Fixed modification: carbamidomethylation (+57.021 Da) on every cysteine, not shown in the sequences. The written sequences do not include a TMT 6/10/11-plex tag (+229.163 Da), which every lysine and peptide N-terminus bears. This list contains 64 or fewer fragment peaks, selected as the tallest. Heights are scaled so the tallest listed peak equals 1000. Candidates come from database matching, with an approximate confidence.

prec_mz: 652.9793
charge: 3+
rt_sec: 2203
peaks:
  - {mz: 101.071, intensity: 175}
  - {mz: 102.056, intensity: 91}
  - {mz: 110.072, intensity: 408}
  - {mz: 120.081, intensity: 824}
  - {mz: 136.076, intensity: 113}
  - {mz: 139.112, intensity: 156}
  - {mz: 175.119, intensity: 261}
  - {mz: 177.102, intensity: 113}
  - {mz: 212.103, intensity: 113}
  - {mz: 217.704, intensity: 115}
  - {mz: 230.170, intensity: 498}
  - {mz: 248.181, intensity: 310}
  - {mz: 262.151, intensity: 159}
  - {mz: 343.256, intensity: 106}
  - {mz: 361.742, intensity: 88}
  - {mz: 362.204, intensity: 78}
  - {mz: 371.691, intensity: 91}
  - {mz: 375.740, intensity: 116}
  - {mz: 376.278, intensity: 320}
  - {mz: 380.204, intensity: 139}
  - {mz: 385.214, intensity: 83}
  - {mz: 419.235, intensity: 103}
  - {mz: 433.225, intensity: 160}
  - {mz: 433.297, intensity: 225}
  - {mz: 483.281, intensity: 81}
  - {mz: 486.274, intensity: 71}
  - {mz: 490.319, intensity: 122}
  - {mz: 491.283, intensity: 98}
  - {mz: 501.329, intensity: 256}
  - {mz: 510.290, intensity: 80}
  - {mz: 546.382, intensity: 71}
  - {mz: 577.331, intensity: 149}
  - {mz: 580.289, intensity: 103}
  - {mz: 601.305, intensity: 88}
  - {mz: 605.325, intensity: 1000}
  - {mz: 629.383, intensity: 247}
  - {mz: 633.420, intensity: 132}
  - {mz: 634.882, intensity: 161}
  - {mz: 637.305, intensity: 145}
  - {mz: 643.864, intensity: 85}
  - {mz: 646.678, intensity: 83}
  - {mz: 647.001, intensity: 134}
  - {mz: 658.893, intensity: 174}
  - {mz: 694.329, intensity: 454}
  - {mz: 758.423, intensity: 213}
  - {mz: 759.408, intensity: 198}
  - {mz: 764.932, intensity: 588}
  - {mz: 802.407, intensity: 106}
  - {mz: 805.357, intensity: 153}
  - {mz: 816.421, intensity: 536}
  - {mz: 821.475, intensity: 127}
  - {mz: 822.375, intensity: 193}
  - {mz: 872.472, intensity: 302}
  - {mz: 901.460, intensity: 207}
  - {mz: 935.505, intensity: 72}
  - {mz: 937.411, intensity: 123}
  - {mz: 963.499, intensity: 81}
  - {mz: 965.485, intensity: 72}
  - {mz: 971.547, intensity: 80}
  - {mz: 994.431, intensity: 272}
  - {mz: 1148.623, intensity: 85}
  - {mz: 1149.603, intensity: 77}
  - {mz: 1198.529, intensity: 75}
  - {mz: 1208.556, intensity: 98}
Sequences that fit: {"FGGNPGGFGN[Deamidated]QGGFGNSR": "confident, 98%"}
Formula: C82[13C]4H122N25[15N]O27; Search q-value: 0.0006; Protein: TAR DNA-binding protein 43 (Tardbp, A0A8I6GLU8); Organism: Rattus norvegicus; Neutral mass: 1955.916 Da
Explained peaks: y1 at 175.119, y2 at 262.151, y5 at 580.289, y6 at 637.305, y7 at 694.329, y8 at 822.375, y9 at 937.411, y10 at 994.431, y12 at 1198.529, b3 at 491.283, b4 at 605.325, b6 at 759.408, b7 at 816.421, b8 at 963.499, y8-NH3 at 805.357, a4 at 577.331, int. PGG at 212.103, Q immonium at 101.071, F immonium at 120.081, tag ion at 230.170

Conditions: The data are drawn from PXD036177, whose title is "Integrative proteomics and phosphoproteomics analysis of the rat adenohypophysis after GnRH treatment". Biological source: Rattus norvegicus. Conditions of this sample: material: adenohypophysis; multiplexed conditions: negative control and GnRH (gonadorelin) treated. Protein cleavage by trypsin. These are HCD spectra acquired on Q Exactive HF.